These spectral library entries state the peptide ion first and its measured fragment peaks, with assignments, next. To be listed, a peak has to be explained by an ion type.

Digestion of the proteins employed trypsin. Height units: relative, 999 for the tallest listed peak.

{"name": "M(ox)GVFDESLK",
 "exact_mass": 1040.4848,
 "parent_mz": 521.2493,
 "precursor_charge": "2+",
 "ms2": {"84.044": [106, "E-H2O immonium"], "84.081": [313, "K-NH3 immonium"], "86.096": [999, "L/I immonium"], "120.081": [219, "F immonium"], "129.102": [256, "y1-H2O"], "130.086": [150, "y1-NH3"], "141.066": [30, "b2-CH4SO"], "147.112": [208, "y1"], "177.069": [32, "a2"], "205.064": [185, "b2"], "240.134": [56, "b3-CH4SO"], "260.196": [39, "y2"], "304.133": [107, "b3"], "347.228": [39, "y3"], "476.270": [93, "y4"], "591.298": [46, "y5"], "738.364": [243, "y6"]}}
ID confidence: near certain

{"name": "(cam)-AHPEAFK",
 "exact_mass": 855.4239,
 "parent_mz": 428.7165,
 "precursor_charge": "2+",
 "ms2": {"101.072": [34, "a1"], "110.070": [74, "H immonium"], "129.101": [63, "y1-H2O"], "266.124": [478, "b2"], "298.139": [139, "int. PEA"], "364.688": [62, "y6 2+"], "365.223": [163, "y3"], "445.207": [110, "int. PEAF"], "492.218": [34, "b4"], "494.263": [51, "y4"], "563.251": [63, "b5"], "573.306": [69, "y5-H2O"], "591.317": [999, "y5"], "728.370": [57, "y6"], "856.428": [946, "prec"]}}
ID confidence: very likely